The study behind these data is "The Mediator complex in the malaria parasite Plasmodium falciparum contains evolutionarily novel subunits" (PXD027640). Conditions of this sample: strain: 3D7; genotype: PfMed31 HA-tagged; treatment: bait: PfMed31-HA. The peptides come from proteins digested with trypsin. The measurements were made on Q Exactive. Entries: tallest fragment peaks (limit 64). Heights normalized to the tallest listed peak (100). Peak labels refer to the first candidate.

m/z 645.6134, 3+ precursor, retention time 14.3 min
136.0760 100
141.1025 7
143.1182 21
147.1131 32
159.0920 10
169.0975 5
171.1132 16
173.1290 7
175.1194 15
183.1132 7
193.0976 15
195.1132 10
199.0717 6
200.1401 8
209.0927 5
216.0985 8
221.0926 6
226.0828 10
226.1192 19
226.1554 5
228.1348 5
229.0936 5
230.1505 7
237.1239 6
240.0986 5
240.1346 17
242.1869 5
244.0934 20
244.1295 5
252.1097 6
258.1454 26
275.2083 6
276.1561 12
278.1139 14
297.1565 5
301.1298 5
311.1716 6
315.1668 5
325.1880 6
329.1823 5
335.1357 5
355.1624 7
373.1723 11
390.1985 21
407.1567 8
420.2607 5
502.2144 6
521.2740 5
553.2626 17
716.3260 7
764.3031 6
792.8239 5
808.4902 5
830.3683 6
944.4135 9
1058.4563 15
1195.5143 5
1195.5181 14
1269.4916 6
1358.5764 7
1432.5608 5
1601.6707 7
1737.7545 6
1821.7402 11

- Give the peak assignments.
  147.1131 y1 +K; 276.1561 y2 +E; 390.1985 y3 +N; 553.2626 y4 +Y; 716.3260 y5 +Y; 830.3683 y6 +N; 944.4135 y7 +N; 1058.4563 y8 +N; 1195.5143 y9 +H; 1358.5764 y10 +Y; 1601.6707 y12 +NE; 1821.7402 y14 +GY; 171.1132 b2 +IG; 258.1454 y2-H2O; 373.1723 y3-NH3; 792.8239 y12-NH3^2; 143.1182 a2; 193.0976 int. GY-CO; 216.0985 int. NE-CO; 221.0926 int. GY; 226.0828 int. NE-H2O; 229.0936 int. NN; 244.0934 int. NE; 252.1097 int. HN; 278.1139 int. YN; 301.1298 int. YH; 335.1357 int. GYN; 407.1567 int. YNE; 136.0760 imm Y

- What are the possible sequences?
  1. IGYNEYHNNNYYNEK: 99%